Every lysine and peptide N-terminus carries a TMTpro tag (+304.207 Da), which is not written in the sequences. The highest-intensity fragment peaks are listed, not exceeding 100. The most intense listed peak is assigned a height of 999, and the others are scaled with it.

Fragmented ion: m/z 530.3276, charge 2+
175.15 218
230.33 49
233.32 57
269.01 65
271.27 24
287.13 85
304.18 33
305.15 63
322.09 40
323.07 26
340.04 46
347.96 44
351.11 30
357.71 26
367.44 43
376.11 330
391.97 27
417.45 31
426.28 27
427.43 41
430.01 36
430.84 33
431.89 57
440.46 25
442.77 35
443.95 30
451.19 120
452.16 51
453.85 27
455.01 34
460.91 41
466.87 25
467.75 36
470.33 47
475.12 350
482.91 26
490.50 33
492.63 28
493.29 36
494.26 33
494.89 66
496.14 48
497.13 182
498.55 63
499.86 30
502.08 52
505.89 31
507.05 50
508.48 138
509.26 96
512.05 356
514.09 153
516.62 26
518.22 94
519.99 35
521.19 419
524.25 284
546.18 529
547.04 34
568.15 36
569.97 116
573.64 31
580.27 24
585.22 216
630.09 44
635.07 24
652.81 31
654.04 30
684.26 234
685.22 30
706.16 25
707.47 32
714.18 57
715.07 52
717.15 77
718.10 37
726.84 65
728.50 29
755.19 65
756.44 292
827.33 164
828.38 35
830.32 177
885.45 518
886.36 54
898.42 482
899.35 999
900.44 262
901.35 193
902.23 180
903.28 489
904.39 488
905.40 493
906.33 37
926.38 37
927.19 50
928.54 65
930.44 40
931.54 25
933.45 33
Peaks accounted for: 175.15 y1; 514.09 y4; 585.22 y5; 684.26 y6; 376.11 b1; 475.12 b2; 546.18 b3; 756.44 b5; 885.45 b6; 497.13 y4-NH3; 568.15 y5-NH3; 518.22 a3; 521.19 prec-H2O 2+; 547.04 b3 iso1; 685.22 y6 iso1; 886.36 b6 iso1
Assignment: AVAPIER
Confidence: 99%
PTMs: only the fixed ones | Calculated monoisotopic mass: 1058.6409 Da | Precursor error: -0.2 ppm | Backbone bonds with an ion: 5 of 6 | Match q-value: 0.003 | Precursor neutral mass: 1058.641 Da | Specificity: one end was not made by the enzyme | Order not fixed by the main ion series: P4-I5

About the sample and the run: Sampled organism(s): Homo sapiens. Digestion enzyme: trypsin. Acquisition: CID on Orbitrap Fusion Lumos. Fragment m/z values are accurate only to about 0.5.